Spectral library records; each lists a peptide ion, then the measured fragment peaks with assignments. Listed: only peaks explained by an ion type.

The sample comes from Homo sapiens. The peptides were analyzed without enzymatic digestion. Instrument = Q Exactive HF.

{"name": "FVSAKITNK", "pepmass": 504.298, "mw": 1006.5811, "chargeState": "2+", "ms2": [[72.082, 29, "imm. V"], [74.061, 5, "imm. T"], [84.081, 77, "imm. K-17"], [86.097, 63, "imm. L/I"], [120.081, 48, "imm. F"], [129.103, 100, "y1-18"], [147.113, 9, "y1"], [219.149, 59, "a2"], [247.144, 12, "b2"], [362.203, 6, "y3"], [430.764, 4, "y8^2"], [475.290, 4, "y4"], [743.443, 4, "y7-18"], [744.427, 4, "y7-17"], [761.452, 46, "y7"]]}
Posterior probability: 99%

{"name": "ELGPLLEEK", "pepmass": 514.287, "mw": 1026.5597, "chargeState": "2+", "ms2": [[84.045, 12, "imm. E-18"], [84.082, 10, "imm. K-17"], [86.097, 60, "imm. L/I"], [102.056, 21, "a1"], [127.087, 22, "internal-GP-28"], [129.103, 21, "y1-18"], [130.087, 8, "y1-17"], [147.113, 22, "y1"], [155.082, 24, "internal-GP"], [183.150, 13, "internal-PL-28"], [211.145, 10, "internal-PL"], [215.140, 100, "a2"], [225.124, 36, "b2-18"], [243.135, 18, "b2"], [258.146, 15, "y2-18"], [268.167, 19, "internal-LGP"], [276.156, 29, "y2"], [379.197, 19, "b4-18"], [387.188, 37, "y3-18"], [405.199, 21, "y3"], [492.284, 15, "b5-18"], [518.283, 84, "y4"], [631.369, 32, "y5"], [728.419, 25, "y6"], [785.441, 76, "y7"]]}
Posterior probability: 99%

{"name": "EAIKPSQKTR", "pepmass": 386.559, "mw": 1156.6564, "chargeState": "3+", "ms2": [[84.045, 23, "imm. E-18"], [84.081, 49, "imm. K-17"], [86.097, 48, "imm. L/I"], [102.055, 10, "a1"], [157.097, 4, "internal-PS-28"], [173.092, 15, "a2"], [175.119, 10, "y1"], [185.092, 4, "internal-PS"], [201.087, 3, "b2"], [226.155, 9, "internal-KP"], [242.186, 8, "internal-IK"], [276.167, 22, "y2"], [349.700, 3, "y6-18^2"], [350.192, 3, "y6-17^2"], [404.261, 31, "y3"], [479.297, 2, "y8^2"], [514.308, 3, "y4-18"], [515.292, 6, "y4-17"], [521.310, 3, "b5-18"], [532.320, 8, "y4"], [601.342, 2, "y5-18"], [602.327, 5, "y5-17"], [608.340, 4, "b6-18"], [619.352, 19, "y5"], [699.380, 7, "y6-17"], [716.405, 100, "y6"], [827.474, 14, "y7-17"], [844.505, 33, "y7"]]}
Posterior probability: 99%